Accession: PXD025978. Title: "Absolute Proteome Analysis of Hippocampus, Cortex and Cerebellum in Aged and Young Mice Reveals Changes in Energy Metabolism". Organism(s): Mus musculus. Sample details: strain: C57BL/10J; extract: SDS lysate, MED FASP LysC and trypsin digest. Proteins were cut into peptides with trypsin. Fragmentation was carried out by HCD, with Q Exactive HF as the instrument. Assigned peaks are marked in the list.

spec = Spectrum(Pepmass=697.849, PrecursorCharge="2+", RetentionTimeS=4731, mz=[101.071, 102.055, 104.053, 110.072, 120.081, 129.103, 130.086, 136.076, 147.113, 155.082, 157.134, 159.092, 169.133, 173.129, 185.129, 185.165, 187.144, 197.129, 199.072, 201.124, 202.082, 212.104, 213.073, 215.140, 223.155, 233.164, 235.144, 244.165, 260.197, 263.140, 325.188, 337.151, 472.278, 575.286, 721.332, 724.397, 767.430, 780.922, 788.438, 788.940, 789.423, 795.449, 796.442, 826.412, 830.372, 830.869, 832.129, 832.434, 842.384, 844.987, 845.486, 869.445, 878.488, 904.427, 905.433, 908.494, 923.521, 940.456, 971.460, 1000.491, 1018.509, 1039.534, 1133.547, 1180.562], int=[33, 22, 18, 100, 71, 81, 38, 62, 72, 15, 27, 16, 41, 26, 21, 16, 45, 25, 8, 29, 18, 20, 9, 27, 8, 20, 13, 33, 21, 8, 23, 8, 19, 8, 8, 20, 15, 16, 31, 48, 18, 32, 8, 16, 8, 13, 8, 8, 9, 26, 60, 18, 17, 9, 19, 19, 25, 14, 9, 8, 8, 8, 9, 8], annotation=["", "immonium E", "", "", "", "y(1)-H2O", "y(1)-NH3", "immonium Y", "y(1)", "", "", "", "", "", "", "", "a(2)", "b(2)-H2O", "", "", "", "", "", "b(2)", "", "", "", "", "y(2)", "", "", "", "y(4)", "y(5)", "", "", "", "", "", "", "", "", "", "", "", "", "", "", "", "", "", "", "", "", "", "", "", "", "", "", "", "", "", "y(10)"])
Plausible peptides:
- TIEEYAICPDLK - 0.90
PTMs: none; Theoretical neutral mass: 1393.6799 Da; Share of listed intensity explained: 28%; From protein: Phosphoglucomutase-1 (Pgm1, Q9D0F9); Location: 153-164; Protein's organism: Mus musculus; Precursor neutral mass: 1393.683 Da; Residues the ladder does not order: T1-I2, E3-I7, P9-D10